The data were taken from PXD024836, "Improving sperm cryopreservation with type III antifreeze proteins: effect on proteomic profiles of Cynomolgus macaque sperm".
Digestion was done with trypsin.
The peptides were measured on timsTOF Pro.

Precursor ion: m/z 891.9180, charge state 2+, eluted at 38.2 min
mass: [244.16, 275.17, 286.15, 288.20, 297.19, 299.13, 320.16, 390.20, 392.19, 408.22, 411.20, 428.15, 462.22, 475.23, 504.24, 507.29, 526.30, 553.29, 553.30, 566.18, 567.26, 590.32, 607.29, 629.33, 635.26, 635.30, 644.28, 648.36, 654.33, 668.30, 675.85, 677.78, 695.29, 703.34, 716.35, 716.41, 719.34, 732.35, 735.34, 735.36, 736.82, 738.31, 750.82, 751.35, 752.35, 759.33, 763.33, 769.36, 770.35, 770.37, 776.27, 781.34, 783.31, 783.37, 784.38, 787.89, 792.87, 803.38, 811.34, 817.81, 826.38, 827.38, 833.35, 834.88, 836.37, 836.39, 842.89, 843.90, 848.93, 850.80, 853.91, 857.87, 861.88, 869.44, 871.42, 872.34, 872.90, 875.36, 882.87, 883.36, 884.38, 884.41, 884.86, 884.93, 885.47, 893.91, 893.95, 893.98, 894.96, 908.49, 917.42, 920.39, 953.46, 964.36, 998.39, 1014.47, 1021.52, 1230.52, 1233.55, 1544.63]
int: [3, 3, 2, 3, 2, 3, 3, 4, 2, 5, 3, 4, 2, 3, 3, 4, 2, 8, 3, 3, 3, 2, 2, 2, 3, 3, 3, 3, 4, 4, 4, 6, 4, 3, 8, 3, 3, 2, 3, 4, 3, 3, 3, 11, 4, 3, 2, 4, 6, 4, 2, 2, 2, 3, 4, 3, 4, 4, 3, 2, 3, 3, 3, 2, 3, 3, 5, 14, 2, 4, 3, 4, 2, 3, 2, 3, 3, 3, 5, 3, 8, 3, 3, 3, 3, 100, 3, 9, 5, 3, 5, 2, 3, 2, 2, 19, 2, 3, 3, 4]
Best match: PLNVESEPNSPQTQDK (prob. 90%)
Mods: none | Elemental formula: C74H119N21O30 | Explained intensity: 14% | Precursor neutral mass: 1781.821 Da | Specificity: one end was not made by the enzyme | Residues whose order the peaks leave open: P1-E5, S6-E7, P11-T13, Q14-K16
Interpreted peaks:
390.20 y3 +QDK
716.35 y6 +PQT
803.38 y7 +S
917.42 y8 +N
1014.47 y9 +P
553.30 b5
769.36 b7 +SE
834.88 y15-17(2+)
751.35 b7-18
752.35 b7-17
297.19 a3